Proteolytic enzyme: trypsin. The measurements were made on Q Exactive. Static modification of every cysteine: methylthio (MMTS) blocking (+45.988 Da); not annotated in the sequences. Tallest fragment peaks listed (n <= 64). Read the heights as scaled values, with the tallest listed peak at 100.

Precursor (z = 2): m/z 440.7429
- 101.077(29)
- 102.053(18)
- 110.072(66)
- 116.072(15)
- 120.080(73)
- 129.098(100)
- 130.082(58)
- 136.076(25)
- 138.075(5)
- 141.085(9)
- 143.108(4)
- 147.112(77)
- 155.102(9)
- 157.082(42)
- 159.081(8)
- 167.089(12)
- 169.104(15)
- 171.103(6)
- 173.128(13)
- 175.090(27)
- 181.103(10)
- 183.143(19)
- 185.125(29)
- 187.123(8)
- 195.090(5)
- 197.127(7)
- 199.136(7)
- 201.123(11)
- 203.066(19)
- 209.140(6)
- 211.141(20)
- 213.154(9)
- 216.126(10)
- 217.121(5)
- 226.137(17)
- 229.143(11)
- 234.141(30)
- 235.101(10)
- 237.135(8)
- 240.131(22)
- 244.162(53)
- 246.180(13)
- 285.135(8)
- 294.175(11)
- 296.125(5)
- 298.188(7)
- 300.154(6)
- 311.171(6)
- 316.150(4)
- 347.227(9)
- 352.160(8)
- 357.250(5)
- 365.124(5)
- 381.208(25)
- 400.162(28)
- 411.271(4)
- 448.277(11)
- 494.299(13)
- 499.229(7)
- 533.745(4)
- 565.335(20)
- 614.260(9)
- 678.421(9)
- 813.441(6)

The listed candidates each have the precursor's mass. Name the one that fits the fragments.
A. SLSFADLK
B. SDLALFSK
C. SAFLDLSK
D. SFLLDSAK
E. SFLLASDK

B, sequence SDLALFSK. For the b and y ions, the match counts are 2 for A, 8 for B, 3 for C, 1 for D and 1 for E.

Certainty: 0.99
Fragment ions: 147.112 [y1] | 120.080 [F immonium] | 234.141 [y2] | 381.208 [y3] | 565.335 [y5] | 203.066 [b2] | 494.299 [y4] | 678.421 [y6] | 300.154 [DLA internal] | 217.121 [y2-NH3] | 316.150 [b3]